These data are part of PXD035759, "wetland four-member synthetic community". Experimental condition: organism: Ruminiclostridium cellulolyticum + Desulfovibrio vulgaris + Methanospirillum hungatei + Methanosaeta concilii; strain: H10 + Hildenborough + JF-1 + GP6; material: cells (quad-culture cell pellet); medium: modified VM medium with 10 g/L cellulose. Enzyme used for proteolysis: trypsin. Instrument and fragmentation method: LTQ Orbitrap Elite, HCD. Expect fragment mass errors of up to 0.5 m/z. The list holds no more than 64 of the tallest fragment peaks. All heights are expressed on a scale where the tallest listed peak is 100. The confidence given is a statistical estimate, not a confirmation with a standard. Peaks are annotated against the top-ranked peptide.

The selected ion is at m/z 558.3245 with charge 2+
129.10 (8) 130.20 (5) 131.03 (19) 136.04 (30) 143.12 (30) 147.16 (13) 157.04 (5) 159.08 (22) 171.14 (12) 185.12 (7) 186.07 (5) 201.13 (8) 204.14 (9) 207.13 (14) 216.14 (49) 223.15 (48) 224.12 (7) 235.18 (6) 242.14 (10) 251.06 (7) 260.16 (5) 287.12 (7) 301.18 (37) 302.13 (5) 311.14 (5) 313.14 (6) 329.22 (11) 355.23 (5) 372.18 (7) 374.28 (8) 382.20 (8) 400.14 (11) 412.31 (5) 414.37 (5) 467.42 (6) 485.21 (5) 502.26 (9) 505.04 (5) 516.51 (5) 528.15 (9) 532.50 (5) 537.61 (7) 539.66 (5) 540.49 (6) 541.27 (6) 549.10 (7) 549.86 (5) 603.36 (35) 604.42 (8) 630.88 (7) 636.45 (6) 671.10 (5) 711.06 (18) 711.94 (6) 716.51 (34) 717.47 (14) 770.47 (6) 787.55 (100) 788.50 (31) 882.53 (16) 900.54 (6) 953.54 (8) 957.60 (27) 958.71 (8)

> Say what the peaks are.
129.10,y1-18
131.03,a2
147.16,y1
159.08,b2
216.14,b3
242.14,y2-18
260.16,y2
301.18,a4
311.14,b4-18
329.22,b4
374.28,y3
382.20,b5-18
400.14,b5
502.26,y4
603.36,y5
604.42,y5 M+1
716.51,y6
717.47,y6 M+1
770.47,y7-17
787.55,y7
788.50,y7 M+1
882.53,y8-18
900.54,y8
957.60,y9
958.71,y9 M+1

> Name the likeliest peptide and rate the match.
- SAGIALTQNLK - 99%

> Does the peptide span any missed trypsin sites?
None were missed.

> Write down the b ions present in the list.
b2, b3, b4 and b5.

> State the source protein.
Methyl-accepting chemotaxis sensory transducer (Ccel_2526, B8I689, Ruminiclostridium cellulolyticum), residues 212 to 222.